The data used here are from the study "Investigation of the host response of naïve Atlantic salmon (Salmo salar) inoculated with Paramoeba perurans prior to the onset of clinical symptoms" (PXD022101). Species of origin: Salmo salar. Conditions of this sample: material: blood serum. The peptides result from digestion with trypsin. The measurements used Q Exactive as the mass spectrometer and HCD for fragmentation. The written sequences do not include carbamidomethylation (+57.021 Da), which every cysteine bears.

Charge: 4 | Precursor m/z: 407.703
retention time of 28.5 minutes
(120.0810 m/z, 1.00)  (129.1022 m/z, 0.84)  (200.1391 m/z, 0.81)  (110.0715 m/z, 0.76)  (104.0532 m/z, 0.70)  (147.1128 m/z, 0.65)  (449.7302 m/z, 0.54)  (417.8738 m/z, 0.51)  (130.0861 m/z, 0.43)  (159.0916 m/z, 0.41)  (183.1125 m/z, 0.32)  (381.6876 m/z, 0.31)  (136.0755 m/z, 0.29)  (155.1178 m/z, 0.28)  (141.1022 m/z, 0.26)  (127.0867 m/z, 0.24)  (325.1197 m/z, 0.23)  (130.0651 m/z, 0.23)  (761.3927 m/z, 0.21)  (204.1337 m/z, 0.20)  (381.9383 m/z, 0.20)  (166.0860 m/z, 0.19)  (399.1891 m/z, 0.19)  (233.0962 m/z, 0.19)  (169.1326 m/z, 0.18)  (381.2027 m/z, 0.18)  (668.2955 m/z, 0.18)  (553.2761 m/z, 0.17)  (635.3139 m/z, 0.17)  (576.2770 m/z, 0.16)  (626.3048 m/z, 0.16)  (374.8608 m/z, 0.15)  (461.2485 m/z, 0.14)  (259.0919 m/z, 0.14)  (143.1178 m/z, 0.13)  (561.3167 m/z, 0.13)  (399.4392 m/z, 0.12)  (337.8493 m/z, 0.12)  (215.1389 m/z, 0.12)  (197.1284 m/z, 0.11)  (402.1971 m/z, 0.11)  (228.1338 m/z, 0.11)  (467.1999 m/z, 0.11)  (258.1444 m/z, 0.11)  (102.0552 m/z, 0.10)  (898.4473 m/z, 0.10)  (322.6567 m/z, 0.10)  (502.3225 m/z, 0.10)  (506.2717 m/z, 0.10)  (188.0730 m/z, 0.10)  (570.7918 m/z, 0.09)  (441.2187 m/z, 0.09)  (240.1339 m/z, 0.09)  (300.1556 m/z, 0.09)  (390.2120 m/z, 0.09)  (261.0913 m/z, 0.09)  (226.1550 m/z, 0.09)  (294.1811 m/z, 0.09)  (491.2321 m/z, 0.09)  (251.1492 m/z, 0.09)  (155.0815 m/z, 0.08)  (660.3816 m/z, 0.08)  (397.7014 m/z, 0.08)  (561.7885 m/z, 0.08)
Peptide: NLMEEIHGKDWQK
Est. probability: 99%
Modified residues: none
Calculated monoisotopic mass: 1626.7824 Da
Share of listed intensity explained: 52%
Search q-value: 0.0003
Protein match: C3/C5 convertase (LOC106569366, A0ABM3CUK0)
Protein's organism: Salmo salar
Neutral mass: 1626.783 Da
Order not shown by the fragments: N1-L2, G8-K9, W11-Q12
Interpreted peaks:
(120.0810 m/z, 1.00)(?)  (129.1022 m/z, 0.84)(y(1)-H2O)  (200.1391 m/z, 0.81)(a(2))  (110.0715 m/z, 0.76)(imm. H)  (104.0532 m/z, 0.70)(imm. M)  (147.1128 m/z, 0.65)(y(1))  (449.7302 m/z, 0.54)(y(7)++)  (417.8738 m/z, 0.51)(?)  (130.0861 m/z, 0.43)(y(1)-NH3)  (159.0916 m/z, 0.41)(imm. W)  (183.1125 m/z, 0.32)(?)  (381.6876 m/z, 0.31)(?)  (136.0755 m/z, 0.29)(?)  (155.1178 m/z, 0.28)(?)  (141.1022 m/z, 0.26)(?)  (127.0867 m/z, 0.24)(?)  (325.1197 m/z, 0.23)(?)  (130.0651 m/z, 0.23)(?)  (761.3927 m/z, 0.21)(y(6))  (204.1337 m/z, 0.20)(?)  (381.9383 m/z, 0.20)(?)  (166.0860 m/z, 0.19)(?)  (399.1891 m/z, 0.19)(?)  (233.0962 m/z, 0.19)(int. ME-CO)  (169.1326 m/z, 0.18)(?)  (381.2027 m/z, 0.18)(y(6)++)  (668.2955 m/z, 0.18)(?)  (553.2761 m/z, 0.17)(?)  (635.3139 m/z, 0.17)(y(10)++)  (576.2770 m/z, 0.16)(y(4))  (626.3048 m/z, 0.16)(y(10)-H2O++)  (374.8608 m/z, 0.15)(?)  (461.2485 m/z, 0.14)(y(3))  (259.0919 m/z, 0.14)(int. EE)  (143.1178 m/z, 0.13)(?)  (561.3167 m/z, 0.13)(?)  (399.4392 m/z, 0.12)(?)  (337.8493 m/z, 0.12)(y(8)+++)  (215.1389 m/z, 0.12)(?)  (197.1284 m/z, 0.11)(?)  (402.1971 m/z, 0.11)(?)  (228.1338 m/z, 0.11)(b(2))  (467.1999 m/z, 0.11)(?)  (258.1444 m/z, 0.11)(y(2)-NH3)  (102.0552 m/z, 0.10)(imm. E)  (898.4473 m/z, 0.10)(y(7))  (322.6567 m/z, 0.10)(?)  (502.3225 m/z, 0.10)(?)  (506.2717 m/z, 0.10)(y(8)++)  (188.0730 m/z, 0.10)(?)  (570.7918 m/z, 0.09)(y(9)++)  (441.2187 m/z, 0.09)(y(7)-NH3++)  (240.1339 m/z, 0.09)(?)  (300.1556 m/z, 0.09)(y(7)+++)  (390.2120 m/z, 0.09)(?)  (261.0913 m/z, 0.09)(int. ME)  (226.1550 m/z, 0.09)(?)  (294.1811 m/z, 0.09)(?)  (491.2321 m/z, 0.09)(?)  (251.1492 m/z, 0.09)(int. IH)  (155.0815 m/z, 0.08)(?)  (660.3816 m/z, 0.08)(?)  (397.7014 m/z, 0.08)(?)  (561.7885 m/z, 0.08)(y(9)-H2O++)